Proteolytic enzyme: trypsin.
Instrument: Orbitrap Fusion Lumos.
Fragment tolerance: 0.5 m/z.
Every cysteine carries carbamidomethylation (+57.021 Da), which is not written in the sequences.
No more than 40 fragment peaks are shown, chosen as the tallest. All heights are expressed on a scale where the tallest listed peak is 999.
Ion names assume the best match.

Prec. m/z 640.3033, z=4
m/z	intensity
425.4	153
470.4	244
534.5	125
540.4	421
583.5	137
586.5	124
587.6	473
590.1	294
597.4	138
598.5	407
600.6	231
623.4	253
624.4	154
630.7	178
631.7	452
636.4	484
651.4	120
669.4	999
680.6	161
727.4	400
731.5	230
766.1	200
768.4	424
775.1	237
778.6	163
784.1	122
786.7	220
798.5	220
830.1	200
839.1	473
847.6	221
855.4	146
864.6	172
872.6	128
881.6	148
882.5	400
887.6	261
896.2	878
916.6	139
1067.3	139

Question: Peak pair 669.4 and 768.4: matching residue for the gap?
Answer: The gap amounts to 99.0; the matching residue is valine (V) at residue mass 99.1.

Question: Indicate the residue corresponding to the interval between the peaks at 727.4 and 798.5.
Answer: The two peaks differ by 71.1; this matches alanine (A), residue mass 71.0.

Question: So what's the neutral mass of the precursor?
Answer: Using (m/z − 1.00728) × 4, the mass is 2557.184 Da.

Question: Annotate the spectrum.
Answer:
m/z 425.4: y(3)
m/z 540.4: y(4)
m/z 669.4: y(5)
m/z 768.4: y(6)
m/z 882.5: y(7)
m/z 916.6: y(16)^2
m/z 470.4: b(4)
m/z 598.5: b(5)
m/z 727.4: b(6)
m/z 798.5: b(7)
m/z 855.4: b(8)
m/z 623.4: b(11)^2
m/z 731.5: b(13)^2
m/z 775.1: b(14)^2
m/z 839.1: b(15)^2
m/z 896.2: b(16)^2
m/z 651.4: y(5)-H2O
m/z 766.1: b(14)-H2O^2
m/z 830.1: b(15)-H2O^2

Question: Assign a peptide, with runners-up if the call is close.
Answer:
- REALQEAGM(+15.99)DKDTSQNVEDIHR (secure)

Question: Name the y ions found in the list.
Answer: y3, y4, y5, y6, y7 and y16.